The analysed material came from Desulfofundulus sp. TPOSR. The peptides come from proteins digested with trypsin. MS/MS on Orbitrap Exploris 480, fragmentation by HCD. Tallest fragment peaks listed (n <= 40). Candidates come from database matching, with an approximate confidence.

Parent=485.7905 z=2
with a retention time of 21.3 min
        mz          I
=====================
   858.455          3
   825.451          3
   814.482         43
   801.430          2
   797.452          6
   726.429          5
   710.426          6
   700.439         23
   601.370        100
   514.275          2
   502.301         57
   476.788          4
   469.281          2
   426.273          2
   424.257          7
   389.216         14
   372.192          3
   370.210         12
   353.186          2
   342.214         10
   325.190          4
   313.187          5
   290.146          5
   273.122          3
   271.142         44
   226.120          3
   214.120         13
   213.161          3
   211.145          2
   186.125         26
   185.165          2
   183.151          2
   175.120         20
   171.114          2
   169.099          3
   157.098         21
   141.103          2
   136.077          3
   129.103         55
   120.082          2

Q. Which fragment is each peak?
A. y1 +R 175.120, y2 +D 290.146, y3 +V 389.216, y4 +L 502.301, y5 +V 601.370, y6 +V 700.439, y7 +N 814.482, b2 +GV 157.098, b3 +N 271.142, b4 +V 370.210, b5 +V 469.281, y2-17 273.122, y3-17 372.192, y7-17 797.452, b4-17 353.186, a2 129.103, a4 342.214, p-18^2 476.788, internal-VL-28 185.165, internal-VN-28 186.125, internal-VL 213.161, internal-VN 214.120, internal-VNV 313.187, internal-NVVL 426.273

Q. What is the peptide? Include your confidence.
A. GVNVVLVDR
Confidence in the match: 99%

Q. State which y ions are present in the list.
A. y1, y2, y3, y4, y5, y6 and y7.